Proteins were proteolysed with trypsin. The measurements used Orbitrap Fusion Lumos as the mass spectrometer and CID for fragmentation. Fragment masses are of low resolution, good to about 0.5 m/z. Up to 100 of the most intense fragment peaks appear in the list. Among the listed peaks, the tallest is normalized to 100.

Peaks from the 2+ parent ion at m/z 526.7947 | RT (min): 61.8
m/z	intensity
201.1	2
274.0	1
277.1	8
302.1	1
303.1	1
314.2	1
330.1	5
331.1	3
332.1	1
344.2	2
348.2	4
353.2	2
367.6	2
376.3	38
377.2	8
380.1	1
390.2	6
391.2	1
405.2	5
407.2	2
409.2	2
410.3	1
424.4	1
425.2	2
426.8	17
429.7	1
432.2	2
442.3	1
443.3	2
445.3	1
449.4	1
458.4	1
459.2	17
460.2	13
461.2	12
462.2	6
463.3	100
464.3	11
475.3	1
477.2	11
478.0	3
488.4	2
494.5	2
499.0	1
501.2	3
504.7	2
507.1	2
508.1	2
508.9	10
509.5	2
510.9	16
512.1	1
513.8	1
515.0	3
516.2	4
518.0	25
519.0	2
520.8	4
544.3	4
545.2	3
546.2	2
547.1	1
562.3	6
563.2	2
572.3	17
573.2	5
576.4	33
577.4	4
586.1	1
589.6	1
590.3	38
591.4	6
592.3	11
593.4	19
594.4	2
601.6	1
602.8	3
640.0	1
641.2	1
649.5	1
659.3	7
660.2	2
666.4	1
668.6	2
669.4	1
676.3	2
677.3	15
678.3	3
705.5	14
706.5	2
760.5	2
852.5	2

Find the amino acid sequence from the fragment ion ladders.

Precursor record: m/z 526.7947 | charge 2+ | neutral mass 1051.575 Da.

y ladder, starting at 19.018 for water plus a proton, read from the C-terminus:
y1 376.3: +357.3 = K(+229.16)
y2 463.3: +87.0 = S
y3 576.4: +113.1 = L/I
y4 705.5: +129.1 = E
y5 852.5: +147.0 = F
Delta (MH+ - last y): 200.1 = a mass that would fit A + E, or L/I + S, or T + V

b series, read from the N-terminus, starting from a proton (1.007):
b 348.2: +347.2 = a gap, left open
b 477.2: +129.0 = E
b 590.3: +113.1 = L/I
b 677.3: +87.0 = S
Spacing between the final b ion and MH+ minus water: 357.3 = K(+229.16)

From these steps alone: {200.1}FELSK(+229.16). Leu and Ile weigh the same, so both are written L.

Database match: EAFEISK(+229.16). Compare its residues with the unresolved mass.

200.1 Da is EA, whose residues add up to 200.080.
Total: 1051.575 Da calculated, 1051.575 Da from the precursor.

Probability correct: 99%
Assigned peaks: 330.1: b3-18; 348.2: b3; 376.3: y1; 377.2: y1 iso1; 426.8: y5^2; 459.2: b4-18; 463.3: y2; 464.3: y2 iso1; 477.2: b4; 518.0: precursor-18^2; 562.3: a5; 572.3: b5-18; 573.2: b5-18 iso1; 576.4: y3; 577.4: y3 iso1; 590.3: b5; 591.4: b5 iso1; 659.3: b6-18; 660.2: b6-18 iso1; 677.3: b6; 678.3: b6 iso1; 705.5: y4; 706.5: y4 iso1; 852.5: y5